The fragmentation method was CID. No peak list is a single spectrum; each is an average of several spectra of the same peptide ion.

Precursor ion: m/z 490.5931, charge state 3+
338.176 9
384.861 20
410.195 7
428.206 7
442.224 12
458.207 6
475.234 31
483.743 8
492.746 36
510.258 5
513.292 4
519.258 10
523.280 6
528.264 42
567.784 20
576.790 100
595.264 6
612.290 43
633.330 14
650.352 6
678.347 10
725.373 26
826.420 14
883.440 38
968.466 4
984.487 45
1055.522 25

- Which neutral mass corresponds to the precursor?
  1468.757 Da [(m/z − 1.00728) × 3].

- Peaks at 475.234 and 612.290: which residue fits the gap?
  Gap of 137.056 observed, consistent with residue mass 137.059 for histidine (H).

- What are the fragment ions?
  y2 +YR	338.18
y3 +H	475.23
y4 +H	612.29
y5 +L	725.37
y6 +T	826.42
y7 +G	883.44
y7^2+	442.22
y8 +T	984.49
y8^2+	492.75
y9 +A	1055.52
y9^2+	528.26
y10^2+ +P	576.79
y10^3+	384.86
y11^2+ +L	633.33
y3-NH3	458.21
y4-NH3	595.26
y8-H2O^2+	483.74
y9-H2O^2+	519.26
y10-H2O^2+	567.78
int. PATGT	428.21

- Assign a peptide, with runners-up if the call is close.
    GFLPATGTLHHYR (confident)